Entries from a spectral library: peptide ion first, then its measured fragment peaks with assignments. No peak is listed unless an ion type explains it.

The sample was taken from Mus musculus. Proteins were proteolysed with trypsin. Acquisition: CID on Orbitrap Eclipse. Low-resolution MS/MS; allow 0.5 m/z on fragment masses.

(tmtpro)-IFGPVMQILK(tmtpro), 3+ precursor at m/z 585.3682
409.83 ... 0.09 b5²⁺, 418.40 ... 0.09 b1, 451.53 ... 1.00 y1, 468.77 ... 0.10 y5²⁺, 475.43 ... 0.35 b6²⁺
564.61 ... 0.84 y2, 652.53 ... 0.75 b9²⁺, 677.73 ... 0.09 y3, 719.43 ... 0.07 b4, 818.60 ... 0.36 b5
949.56 ... 0.07 b6, 1077.75 ... 0.09 b7
Estimated probability: 99%

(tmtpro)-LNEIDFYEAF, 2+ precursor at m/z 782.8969
237.05 ... 0.12 y2, 366.18 ... 0.08 y3, 529.22 ... 0.14 y4, 676.33 ... 0.08 y5, 889.57 ... 0.32 b5
1036.61 ... 1.00 b6, 1037.60 ... 0.07 b6 13C, 1199.64 ... 0.40 b7, 1328.86 ... 0.34 b8
Estimated probability: 99%